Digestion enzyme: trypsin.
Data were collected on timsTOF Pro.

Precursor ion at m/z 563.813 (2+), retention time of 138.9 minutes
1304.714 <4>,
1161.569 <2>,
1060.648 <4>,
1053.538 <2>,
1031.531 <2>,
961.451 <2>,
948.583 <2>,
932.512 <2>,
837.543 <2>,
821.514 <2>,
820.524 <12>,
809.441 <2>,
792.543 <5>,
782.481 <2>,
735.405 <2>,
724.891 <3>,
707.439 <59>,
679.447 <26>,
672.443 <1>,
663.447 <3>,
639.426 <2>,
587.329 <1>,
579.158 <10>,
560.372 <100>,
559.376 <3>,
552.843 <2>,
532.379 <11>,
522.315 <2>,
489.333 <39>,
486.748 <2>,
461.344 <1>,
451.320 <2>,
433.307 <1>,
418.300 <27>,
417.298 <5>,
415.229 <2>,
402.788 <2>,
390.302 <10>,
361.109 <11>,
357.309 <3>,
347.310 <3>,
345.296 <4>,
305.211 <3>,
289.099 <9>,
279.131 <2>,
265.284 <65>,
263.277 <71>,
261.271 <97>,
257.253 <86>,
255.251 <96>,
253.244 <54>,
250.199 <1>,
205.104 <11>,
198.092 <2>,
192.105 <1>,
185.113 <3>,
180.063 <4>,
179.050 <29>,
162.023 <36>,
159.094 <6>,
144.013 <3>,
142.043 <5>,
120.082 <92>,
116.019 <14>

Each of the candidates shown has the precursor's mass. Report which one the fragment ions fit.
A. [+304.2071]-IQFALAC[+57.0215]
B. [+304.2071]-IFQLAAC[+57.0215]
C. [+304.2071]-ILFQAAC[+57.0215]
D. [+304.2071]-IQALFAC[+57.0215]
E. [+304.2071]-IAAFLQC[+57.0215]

E, that is, [+304.2071]-IAAFLQC[+57.0215].

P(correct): 98%
Fragment assignments:
  560.372 b3
  120.082 immonium F
  707.439 b4
  489.333 b2
  179.050 y1
  418.300 b1
  679.447 a4
  820.524 b5
  532.379 a3
  390.302 a1
  948.583 b6
  461.344 a2